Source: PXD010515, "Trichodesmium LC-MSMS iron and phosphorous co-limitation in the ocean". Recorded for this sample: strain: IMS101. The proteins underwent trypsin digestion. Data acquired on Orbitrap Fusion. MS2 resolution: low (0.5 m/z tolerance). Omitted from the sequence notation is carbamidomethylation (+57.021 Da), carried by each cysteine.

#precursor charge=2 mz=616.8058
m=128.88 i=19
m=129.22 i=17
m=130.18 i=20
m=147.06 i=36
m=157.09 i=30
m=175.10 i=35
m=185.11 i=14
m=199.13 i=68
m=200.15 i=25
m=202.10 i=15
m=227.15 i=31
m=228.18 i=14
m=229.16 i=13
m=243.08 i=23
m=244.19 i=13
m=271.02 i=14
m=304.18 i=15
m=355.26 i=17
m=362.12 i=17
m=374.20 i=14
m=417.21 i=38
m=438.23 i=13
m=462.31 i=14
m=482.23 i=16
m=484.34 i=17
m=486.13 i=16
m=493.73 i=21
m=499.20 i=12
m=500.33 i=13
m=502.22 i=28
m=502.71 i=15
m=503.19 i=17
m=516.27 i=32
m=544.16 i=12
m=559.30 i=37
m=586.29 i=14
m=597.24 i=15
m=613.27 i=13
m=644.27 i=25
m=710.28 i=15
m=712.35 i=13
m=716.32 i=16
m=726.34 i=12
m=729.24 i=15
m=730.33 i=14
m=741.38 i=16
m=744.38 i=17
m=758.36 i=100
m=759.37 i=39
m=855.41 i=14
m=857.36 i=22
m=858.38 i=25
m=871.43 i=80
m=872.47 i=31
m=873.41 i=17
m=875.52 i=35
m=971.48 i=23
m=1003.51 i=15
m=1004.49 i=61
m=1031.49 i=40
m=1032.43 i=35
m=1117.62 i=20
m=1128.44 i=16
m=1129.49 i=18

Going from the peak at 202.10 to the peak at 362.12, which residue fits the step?
Gap: 160.02 | Match: cysteine (C) with carbamidomethylation | Residue mass: 160.03

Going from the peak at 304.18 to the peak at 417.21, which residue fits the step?
With a residue mass of 113.08, leucine or isoleucine (L/I) matches the gap of 113.03.

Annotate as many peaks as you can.
175.10 -> y1 +R; 304.18 -> y2 +E; 417.21 -> y3 +I; 516.27 -> y4 +V; 644.27 -> y5 +Q; 758.36 -> y6 +N; 871.43 -> y7 +L; 1031.49 -> y8 +C; 202.10 -> b2 +NS; 362.12 -> b3 +C; 157.09 -> y1-H2O; 741.38 -> y6-NH3; 185.11 -> b2-NH3; 759.37 -> y6 isotope; 872.47 -> y7 isotope

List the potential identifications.
1) NSCLNQVIER (confidence 99%)

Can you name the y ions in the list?
y1, y2, y3, y4, y5, y6, y7 and y8.

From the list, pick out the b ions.
b2 and b3.

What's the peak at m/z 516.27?
m/z 516.27 is due to y4, that is, the last 4 residues (VIER), charge 1+.